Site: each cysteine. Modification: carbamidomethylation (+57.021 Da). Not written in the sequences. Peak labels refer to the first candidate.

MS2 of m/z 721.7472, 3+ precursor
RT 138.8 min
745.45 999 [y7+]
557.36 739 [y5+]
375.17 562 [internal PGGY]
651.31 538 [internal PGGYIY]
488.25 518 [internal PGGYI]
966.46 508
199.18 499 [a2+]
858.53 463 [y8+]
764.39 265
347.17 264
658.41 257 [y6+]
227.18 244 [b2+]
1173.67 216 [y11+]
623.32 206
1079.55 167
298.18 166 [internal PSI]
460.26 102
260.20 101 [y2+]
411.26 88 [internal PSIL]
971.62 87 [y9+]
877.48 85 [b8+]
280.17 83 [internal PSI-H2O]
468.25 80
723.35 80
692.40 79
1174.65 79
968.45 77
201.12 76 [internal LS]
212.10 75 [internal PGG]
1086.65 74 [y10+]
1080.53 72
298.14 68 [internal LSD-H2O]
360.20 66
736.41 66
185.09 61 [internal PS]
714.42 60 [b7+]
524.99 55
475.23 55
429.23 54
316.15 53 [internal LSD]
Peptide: ILPGGYIYLSDLLSTPSILK
Probability correct: 0.99
Mods: none
Formula: C103H167N21O29
Monoisotopic mass: 2162.2239 Da
Bond coverage: 11 of 19
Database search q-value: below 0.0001
Source protein: Pur operon repressor (purR, A0AAX1K0C5)
Taxon: Streptococcus mutans
Observed mass: 2162.220 Da

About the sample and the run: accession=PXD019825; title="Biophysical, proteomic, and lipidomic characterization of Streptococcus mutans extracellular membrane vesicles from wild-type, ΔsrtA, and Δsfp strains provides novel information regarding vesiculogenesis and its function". Organism of origin: Streptococcus mutans serotype C. Experimental condition: material: cytoplasmic membrane; medium: Terleckyj defined medium; genotype: sfp deletion. Digestion enzyme: trypsin. Source instrument: Q Exactive HF.